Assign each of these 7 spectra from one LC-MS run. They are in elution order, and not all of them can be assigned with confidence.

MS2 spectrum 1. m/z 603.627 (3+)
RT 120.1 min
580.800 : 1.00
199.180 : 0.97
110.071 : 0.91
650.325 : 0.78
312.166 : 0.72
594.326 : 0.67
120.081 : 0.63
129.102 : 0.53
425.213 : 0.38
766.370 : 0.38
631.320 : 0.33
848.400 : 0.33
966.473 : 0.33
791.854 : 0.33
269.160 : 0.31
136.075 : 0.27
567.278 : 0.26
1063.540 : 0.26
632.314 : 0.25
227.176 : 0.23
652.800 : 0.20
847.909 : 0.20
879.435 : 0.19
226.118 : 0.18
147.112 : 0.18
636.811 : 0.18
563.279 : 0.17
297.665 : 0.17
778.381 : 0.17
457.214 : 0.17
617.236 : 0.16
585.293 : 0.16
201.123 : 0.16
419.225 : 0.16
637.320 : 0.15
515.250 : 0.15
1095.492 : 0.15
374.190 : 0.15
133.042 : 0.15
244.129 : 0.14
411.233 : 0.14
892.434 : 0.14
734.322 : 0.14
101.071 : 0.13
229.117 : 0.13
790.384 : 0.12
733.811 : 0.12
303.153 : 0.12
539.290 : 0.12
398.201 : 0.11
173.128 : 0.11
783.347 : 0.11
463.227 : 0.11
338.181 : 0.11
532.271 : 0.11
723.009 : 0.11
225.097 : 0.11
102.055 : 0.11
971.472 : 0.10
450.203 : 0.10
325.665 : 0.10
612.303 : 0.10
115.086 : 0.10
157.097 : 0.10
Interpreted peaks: 312.166 is y3 +HGV, 411.233 is y4 +V, 631.320 is y6 +GY, 778.381 is y7 +F, 879.435 is y8 +T, 966.473 is y9 +S, 1095.492 is y10 +E, 612.303 is y11^2+ +K, 791.854 is y14^2+ +DED, 848.400 is y15^2+ +L, 227.176 is b2 +IL, 157.097 is y2-18, 783.347 is y14-17^2+, 457.214 is b8-17^2+, 199.180 is a2, 102.055 is imm(E), 110.071 is imm(H), 120.081 is imm(F), 136.075 is imm(Y)
Putative peptide: ILDEDKESTFGYVHGV, very high, 99%
Cleavages seen: 10 of 15
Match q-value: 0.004
Observed mass: 1807.859 Da
Specificity: one end was not made by the enzyme

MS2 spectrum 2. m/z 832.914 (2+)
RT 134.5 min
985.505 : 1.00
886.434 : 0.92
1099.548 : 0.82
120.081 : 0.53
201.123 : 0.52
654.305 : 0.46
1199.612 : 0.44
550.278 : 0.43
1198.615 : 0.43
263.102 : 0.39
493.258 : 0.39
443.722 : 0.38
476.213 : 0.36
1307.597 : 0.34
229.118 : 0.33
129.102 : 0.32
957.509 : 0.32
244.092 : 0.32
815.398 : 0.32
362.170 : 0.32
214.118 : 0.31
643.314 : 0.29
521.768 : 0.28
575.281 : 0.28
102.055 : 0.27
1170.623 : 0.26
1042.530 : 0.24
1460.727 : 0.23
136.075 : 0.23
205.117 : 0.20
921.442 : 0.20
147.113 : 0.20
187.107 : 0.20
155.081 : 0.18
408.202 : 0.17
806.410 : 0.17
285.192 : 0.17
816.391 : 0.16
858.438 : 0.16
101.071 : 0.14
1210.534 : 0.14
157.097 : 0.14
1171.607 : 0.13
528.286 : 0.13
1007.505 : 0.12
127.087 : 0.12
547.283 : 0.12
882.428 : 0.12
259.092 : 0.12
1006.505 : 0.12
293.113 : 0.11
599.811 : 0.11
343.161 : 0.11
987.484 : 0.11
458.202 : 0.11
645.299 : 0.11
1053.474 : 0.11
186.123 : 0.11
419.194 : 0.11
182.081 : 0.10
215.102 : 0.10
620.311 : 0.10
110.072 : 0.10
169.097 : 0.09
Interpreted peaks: 205.117 is y2 +VS, 528.286 is b6, 643.314 is b7 +D, 815.398 is b9 +TA, 408.202 is b9^2+, 886.434 is b10 +A, 443.722 is b10^2+, 985.505 is b11 +V, 493.258 is b11^2+, 1042.530 is b12 +G, 521.768 is b12^2+, 1099.548 is b13 +G, 550.278 is b13^2+, 1198.615 is b14 +V, 599.811 is b14^2+, 1460.727 is b16 +FD, 187.107 is y2-18, 858.438 is a10, 957.509 is a11, 1170.623 is a14, 129.102 is int. GV-28, 157.097 is int. GV, 214.118 is int. GGV, 215.102 is int. VD, 263.102 is int. FD, 362.170 is int. VFD, 419.194 is int. GVFD, 120.081 is imm(F), 1199.612 is b14 M+1
Putative peptide: RGTGGVDTAAVGGVFDVS, very high, 99%
Cleavages seen: 9 of 17
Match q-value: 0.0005
Observed mass: 1663.813 Da
Specificity: one end was not made by the enzyme

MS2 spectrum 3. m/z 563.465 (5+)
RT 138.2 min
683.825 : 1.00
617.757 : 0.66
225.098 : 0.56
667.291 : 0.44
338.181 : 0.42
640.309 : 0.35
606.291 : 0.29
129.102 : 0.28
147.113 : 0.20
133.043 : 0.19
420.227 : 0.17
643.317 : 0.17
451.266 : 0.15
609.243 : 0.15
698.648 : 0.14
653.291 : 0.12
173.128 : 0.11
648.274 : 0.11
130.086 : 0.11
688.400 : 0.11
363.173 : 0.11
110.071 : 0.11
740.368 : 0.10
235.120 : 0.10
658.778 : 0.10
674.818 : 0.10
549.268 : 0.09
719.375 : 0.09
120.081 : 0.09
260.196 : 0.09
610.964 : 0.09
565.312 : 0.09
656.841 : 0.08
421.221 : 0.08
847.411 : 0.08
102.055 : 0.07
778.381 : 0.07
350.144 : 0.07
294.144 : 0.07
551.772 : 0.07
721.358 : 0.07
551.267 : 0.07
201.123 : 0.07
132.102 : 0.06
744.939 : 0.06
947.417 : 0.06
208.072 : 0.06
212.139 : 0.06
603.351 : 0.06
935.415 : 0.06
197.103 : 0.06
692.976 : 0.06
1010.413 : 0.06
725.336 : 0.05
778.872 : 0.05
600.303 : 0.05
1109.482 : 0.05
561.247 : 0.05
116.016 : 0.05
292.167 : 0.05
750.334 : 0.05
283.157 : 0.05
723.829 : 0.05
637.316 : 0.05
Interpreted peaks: 147.113 is y1 +K, 260.196 is y2 +L, 420.227 is y3 +C[+57.0215], 549.268 is y4 +E, 606.291 is y5 +G, 719.375 is y6 +L, 640.309 is y11^2+, 683.825 is y12^2+ +S, 740.368 is y13^2+ +L, 847.411 is y15^2+ +DV, 610.964 is y16^3+ +H, 643.317 is y17^3+ +P, 225.098 is b2 +SH, 338.181 is b3 +L, 451.266 is b4 +L, 565.312 is b5 +N, 283.157 is b5^2+, 725.336 is b6 +C[+57.0215], 363.173 is b6^2+, 617.757 is b10^2+, 667.291 is b11^2+ +V, 723.829 is b12^2+ +L, 698.648 is b18^3+, 129.102 is y1-18, 130.086 is y1-17, 674.818 is y12-18^2+, 609.243 is b10-17^2+, 658.778 is b11-17^2+, 197.103 is a2, 173.128 is int. LS-28, 201.123 is int. LS, 235.120 is int. PH, 350.144 is int. PHD, 102.055 is imm(E), 110.071 is imm(H), 133.043 is imm(C(cam))
Putative peptide: SHLLNC[+57.0215]C[+57.0215]PHDVLSGTRMDLGEC[+57.0215]LK via the M+1 peak, very high, 99%
Cleavages seen: 18 of 23
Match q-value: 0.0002
Observed mass: 2812.289 Da (M+1 peak)

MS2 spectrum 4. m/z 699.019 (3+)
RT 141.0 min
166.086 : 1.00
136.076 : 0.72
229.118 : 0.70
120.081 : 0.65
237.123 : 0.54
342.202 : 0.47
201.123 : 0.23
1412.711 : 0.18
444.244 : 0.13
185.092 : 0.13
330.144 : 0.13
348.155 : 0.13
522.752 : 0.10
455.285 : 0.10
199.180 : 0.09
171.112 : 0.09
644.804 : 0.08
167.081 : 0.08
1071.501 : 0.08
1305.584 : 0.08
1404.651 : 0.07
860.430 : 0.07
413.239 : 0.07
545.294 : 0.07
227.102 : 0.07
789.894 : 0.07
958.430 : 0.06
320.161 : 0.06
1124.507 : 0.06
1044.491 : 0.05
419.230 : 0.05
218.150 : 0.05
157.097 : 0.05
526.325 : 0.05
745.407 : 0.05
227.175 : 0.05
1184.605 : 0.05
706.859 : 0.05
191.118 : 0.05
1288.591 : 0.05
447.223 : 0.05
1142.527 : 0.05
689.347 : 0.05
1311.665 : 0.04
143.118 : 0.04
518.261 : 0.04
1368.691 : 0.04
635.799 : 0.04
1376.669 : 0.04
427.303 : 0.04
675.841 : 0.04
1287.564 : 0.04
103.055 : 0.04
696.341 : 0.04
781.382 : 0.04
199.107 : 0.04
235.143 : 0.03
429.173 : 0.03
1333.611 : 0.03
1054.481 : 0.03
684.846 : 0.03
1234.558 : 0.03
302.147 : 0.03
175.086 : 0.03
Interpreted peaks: 166.086 is y1 +F, 237.123 is y2 +A, 229.118 is b2 +VE, 342.202 is b3 +I, 455.285 is b4 +I, 526.325 is b5 +A, 1311.665 is b12, 1412.711 is b13 +T, 706.859 is b13^2+, 789.894 is b15-18^2+, 201.123 is a2, 143.118 is int. VA-28, 157.097 is int. PS-28, 167.081 is int. PS-18, 171.112 is int. VA, 185.092 is int. PS, 199.107 is int. TP, 199.180 is int. II-28, 227.175 is int. II, 330.144 is int. PSY-18, 348.155 is int. PSY, 429.173 is int. ANDQ, 447.223 is int. PSYV, 518.261 is int. PSYVA, 120.081 is imm(F), 136.076 is imm(Y)
Putative peptide: VEIIANDQGNRTTPSYVAF, moderate, 70%; VEILANDQGNRTTPSYVAF, very low, 20%
Observed mass: 2094.035 Da

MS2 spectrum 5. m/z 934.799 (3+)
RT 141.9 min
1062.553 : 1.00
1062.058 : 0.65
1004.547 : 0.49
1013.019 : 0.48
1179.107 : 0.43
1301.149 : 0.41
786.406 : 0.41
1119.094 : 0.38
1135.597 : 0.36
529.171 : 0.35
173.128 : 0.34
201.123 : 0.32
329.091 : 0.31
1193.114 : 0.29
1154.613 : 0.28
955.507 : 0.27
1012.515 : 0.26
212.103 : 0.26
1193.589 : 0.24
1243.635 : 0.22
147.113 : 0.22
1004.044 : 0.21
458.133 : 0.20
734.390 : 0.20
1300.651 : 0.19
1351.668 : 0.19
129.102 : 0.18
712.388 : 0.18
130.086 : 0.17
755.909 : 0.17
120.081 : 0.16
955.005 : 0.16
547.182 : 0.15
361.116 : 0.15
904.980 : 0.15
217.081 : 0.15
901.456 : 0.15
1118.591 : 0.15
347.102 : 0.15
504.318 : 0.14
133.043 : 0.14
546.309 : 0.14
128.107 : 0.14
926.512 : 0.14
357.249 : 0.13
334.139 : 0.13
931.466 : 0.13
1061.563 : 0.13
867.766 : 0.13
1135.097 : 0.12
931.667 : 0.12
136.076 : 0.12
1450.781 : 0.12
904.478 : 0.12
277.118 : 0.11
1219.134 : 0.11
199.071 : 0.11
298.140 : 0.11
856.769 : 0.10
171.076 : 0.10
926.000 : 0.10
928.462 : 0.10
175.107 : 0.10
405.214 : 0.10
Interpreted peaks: 147.113 is y1 +K, 357.249 is y3 +PL, 712.388 is y6 +PEE, 546.309 is y10^2+, 926.000 is y16^2+, 1004.044 is y18^2+ +GV, 1061.563 is y19^2+ +D, 1135.097 is y20^2+ +F, 1300.651 is y23^2+ +DTD, 201.123 is b2 +VT, 129.102 is y1-18, 130.086 is y1-17, 298.140 is b3-18, 173.128 is a2, 928.462 is p-17^3+, 120.081 is imm(F), 1004.547 is y18^2+ M+1, 1062.058 is y19^2+ M+1, 1062.553 is y19^2+ M+2, 1135.597 is y20^2+ M+1, 1301.149 is y23^2+ M+1
Putative peptide: VTDTDFDGVEVRVFEGPPKPEEPLK via the M+2 peak, high, 90%
Cleavages seen: 9 of 24
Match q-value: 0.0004
Observed mass: 2801.375 Da (M+2 peak)

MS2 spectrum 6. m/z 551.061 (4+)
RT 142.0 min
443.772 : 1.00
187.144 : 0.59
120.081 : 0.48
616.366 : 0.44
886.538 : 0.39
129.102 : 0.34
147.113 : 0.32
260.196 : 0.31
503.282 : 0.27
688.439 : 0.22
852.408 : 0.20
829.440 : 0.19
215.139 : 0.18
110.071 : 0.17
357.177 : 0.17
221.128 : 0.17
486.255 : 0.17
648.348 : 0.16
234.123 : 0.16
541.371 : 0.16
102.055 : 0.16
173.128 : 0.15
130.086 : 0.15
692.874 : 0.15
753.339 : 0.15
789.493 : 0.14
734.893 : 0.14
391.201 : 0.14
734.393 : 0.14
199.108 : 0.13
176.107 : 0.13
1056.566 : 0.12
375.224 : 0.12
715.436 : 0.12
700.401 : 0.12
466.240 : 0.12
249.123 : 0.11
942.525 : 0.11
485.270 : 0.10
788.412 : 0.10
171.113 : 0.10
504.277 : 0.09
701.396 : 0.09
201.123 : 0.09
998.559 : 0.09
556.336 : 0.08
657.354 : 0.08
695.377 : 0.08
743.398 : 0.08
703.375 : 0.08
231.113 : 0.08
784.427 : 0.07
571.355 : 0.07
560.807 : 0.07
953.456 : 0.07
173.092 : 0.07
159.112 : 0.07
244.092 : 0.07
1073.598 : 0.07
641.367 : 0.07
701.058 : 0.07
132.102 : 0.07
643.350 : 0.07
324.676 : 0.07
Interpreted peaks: 147.113 is y1 +K, 260.196 is y2 +L, 375.224 is y3 +D, 503.282 is y4 +Q, 616.366 is y5 +I, 715.436 is y6 +V, 701.058 is y18^3+, 201.123 is b2 +VT, 571.355 is b5 +RLT, 700.401 is b6 +E, 829.440 is b7 +E, 942.525 is b8 +L, 1056.566 is b9 +N, 657.354 is b11^2+ +KE, 692.874 is b12^2+ +A, 743.398 is b13^2+ +T, 129.102 is y1-18, 130.086 is y1-17, 485.270 is y4-18, 486.255 is y4-17, 998.559 is y9-18, 648.348 is b11-18^2+, 734.393 is b13-18^2+, 173.128 is a2, 357.177 is int. ELN, 102.055 is imm(E), 701.396 is y18^3+ M+1, 734.893 is b13-18^2+ M+1
Putative peptide: VTRLTEELNKEATVIQDLK via the M+1 peak, very high, 99%
Cleavages seen: 15 of 18
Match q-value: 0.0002
Observed mass: 2200.215 Da (M+1 peak)

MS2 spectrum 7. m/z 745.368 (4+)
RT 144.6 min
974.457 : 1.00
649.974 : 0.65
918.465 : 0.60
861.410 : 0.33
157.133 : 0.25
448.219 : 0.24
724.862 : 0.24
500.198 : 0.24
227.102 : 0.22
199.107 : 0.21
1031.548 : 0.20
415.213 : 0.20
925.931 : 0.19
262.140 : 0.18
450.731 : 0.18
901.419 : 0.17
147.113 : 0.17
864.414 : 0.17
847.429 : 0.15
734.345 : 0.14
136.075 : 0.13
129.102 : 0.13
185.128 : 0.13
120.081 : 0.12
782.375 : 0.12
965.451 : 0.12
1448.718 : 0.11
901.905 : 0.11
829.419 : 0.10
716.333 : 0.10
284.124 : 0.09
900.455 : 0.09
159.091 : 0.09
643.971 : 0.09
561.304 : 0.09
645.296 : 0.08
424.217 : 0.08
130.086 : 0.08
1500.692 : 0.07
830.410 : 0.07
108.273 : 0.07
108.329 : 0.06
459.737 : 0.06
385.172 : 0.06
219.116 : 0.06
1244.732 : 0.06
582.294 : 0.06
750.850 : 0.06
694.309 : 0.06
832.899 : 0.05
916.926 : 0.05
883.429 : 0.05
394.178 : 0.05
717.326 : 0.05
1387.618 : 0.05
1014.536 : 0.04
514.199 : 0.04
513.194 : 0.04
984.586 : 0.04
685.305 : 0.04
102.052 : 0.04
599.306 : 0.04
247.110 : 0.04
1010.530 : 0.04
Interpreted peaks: 147.113 is y1 +K, 262.140 is y2 +D, 448.219 is y3 +W, 561.304 is y4 +I, 582.294 is y9^2+, 1448.718 is y12 +GVE, 724.862 is y12^2+, 782.375 is y13^2+ +N[+0.9840], 832.899 is y14^2+ +T, 861.410 is y15^2+ +G, 925.931 is y16^2+ +E, 974.457 is y17^2+ +P, 649.974 is y17^3+, 185.128 is b2 +AI, 847.429 is b8, 424.217 is b8^2+, 918.465 is b9 +A, 459.737 is b9^2+, 1031.548 is b10 +I, 129.102 is y1-18, 130.086 is y1-17, 916.926 is y16-18^2+, 965.451 is y17-18^2+, 829.419 is b8-18, 830.410 is b8-17, 415.213 is b8-18^2+, 900.455 is b9-18, 450.731 is b9-18^2+, 157.133 is a2, 199.107 is int. PE-28, 227.102 is int. PE, 284.124 is int. PEG, 385.172 is int. PEGT, 500.198 is int. PEGTN[+0.9840], 120.081 is imm(F), 159.091 is imm(W)
Putative peptide: AIGKDNFTAIPEGTN[+0.9840]GVEERMSVIWDK, very high, 99%
Cleavages seen: 14 of 26
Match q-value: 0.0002
Observed mass: 2977.443 Da

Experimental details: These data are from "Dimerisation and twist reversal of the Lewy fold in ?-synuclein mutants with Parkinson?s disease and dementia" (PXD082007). Origin (species): Homo sapiens. Experimental condition: material: brain; extract: sarkosyl-insoluble fraction; method: label-free LC-MS/MS, Q Exactive Plus. Digest: trypsin. Fragmented by HCD.